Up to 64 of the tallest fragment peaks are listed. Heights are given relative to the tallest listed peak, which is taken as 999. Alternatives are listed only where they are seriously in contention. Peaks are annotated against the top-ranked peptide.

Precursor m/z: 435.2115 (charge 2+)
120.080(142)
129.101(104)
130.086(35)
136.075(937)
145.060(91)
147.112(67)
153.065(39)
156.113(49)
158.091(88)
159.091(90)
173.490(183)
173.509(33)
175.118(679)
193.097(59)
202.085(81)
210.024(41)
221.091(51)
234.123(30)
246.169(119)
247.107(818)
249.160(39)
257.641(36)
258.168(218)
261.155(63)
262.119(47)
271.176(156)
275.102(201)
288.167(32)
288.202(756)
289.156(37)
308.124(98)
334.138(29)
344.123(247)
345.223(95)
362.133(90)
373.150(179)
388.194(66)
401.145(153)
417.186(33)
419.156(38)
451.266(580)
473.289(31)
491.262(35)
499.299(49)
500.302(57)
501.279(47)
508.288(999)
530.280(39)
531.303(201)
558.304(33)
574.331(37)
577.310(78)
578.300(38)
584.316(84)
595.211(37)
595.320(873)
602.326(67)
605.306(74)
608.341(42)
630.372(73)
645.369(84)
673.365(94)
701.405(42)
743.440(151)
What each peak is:
immonium Y	136.075
internal-SG	145.060
y1-17	158.091
y1	175.118
internal-GY-28	193.097
internal-GY	221.091
a2	247.107
y2-17	271.176
b2	275.102
y2	288.202
y5-18^2	289.156
internal-YSG	308.124
a3	334.138
b3-18	344.123
b3	362.133
b4-18	401.145
b4	419.156
y3	451.266
y4-17	491.262
y4	508.288
y5-18	577.310
y5	595.320
Peptide: (-17.03)-QYSGYLR
Reliability: 0.99
Next best: none
Modified residues: cyclisation to pyroglutamate on the N-terminus
Calculated monoisotopic mass: 868.4079 Da
Error: +0.6 ppm
Bonds covered: 5 of 6
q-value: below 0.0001

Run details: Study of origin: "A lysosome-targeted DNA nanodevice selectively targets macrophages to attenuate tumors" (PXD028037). The sample originates from Mus musculus. Proteolysis: trypsin. Instrument and fragmentation method: Orbitrap Fusion Lumos, HCD.